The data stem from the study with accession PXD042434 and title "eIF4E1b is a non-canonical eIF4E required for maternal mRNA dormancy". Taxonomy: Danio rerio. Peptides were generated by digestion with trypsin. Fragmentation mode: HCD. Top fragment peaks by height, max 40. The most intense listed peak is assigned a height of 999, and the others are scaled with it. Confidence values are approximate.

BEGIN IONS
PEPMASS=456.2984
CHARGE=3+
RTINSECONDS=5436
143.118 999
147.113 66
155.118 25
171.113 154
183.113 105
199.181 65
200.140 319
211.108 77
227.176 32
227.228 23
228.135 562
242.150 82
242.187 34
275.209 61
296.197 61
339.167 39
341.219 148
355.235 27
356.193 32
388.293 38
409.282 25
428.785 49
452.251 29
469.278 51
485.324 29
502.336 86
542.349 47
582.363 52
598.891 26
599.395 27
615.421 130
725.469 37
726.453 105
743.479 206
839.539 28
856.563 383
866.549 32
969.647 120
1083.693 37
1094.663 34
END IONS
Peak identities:
* 147.113 = y1 +K
* 275.209 = y2 +K
* 388.293 = y3 +L
* 502.336 = y4 +N
* 615.421 = y5 +L
* 743.479 = y6 +Q
* 856.563 = y7 +L
* 428.785 = y7++
* 969.647 = y8 +I
* 485.324 = y8++
* 1083.693 = y9 +N
* 542.349 = y9++
* 598.891 = y10++ +L
* 171.113 = b2 +GI
* 726.453 = y6-NH3
* 839.539 = y7-NH3
* 143.118 = a2
* 199.181 = int IL-CO
* 200.140 = int LN-CO
* 227.176 = int IL
* 228.135 = int LN
* 242.150 = int LQ
* 242.187 = int LK
* 341.219 = int ILN
* 355.235 = int ILQ
* 356.193 = int QLN
* 469.278 = int NILQ
* 599.395 = y10++ iso1
Candidates, best first:
1. GILNILQLNLKK (prob. 0.99)
Modified residues: none | Elemental formula: C63H115N17O16 | Precursor mass error: +1.9 ppm | Backbone bonds with an ion: 10 of 11 | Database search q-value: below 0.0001 | Observed mass: 1365.873 Da